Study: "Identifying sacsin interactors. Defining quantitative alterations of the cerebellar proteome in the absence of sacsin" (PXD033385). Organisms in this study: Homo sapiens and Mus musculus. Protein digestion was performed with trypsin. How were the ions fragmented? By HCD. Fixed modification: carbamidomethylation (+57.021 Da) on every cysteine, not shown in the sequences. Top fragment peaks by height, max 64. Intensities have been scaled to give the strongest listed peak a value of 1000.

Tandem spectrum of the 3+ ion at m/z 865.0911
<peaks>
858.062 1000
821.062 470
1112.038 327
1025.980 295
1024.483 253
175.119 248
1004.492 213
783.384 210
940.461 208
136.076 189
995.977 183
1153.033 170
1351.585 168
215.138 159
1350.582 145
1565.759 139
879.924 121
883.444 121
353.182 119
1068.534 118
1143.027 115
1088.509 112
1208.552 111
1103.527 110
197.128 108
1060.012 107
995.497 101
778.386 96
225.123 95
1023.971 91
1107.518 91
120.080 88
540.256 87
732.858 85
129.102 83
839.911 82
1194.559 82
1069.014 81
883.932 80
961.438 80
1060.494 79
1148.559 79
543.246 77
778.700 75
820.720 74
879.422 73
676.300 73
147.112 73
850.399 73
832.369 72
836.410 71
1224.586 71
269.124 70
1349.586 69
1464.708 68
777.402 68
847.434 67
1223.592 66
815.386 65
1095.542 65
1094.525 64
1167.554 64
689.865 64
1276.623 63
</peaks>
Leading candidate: ELQSQQNSITSTQEELNSLCRK [99%]
Calculated monoisotopic mass: 2592.2450 Da; Error: +2.5 ppm; Cleavages seen: 10 of 21; Protein match: Nesprin-1 (Syne1, Q6ZWR6); Protein positions: 2346-2367; Measured neutral mass: 2592.251 Da
Annotation: 1112.038 is y19 2+ | 1004.492 is y17 2+ | 783.384 is y13 2+ | 940.461 is y16 2+ | 995.977 is y17-NH3 2+ | 215.138 is a2 | 1565.759 is y13 | 883.444 is y15 2+ | 353.182 is b3-H2O | 1103.527 is y19-NH3 2+ | 1060.012 is y18-NH3 2+ | 995.497 is y17-H2O 2+ | 225.123 is b2-H2O | 732.858 is y12 2+ | 129.102 is y1-H2O | 1148.559 is y9 | 147.112 is y1 | 1464.708 is y12 | 777.402 is y6 | 1223.592 is y21-H2O 2+ | 1167.554 is y20-NH3 2+ | 1276.623 is y10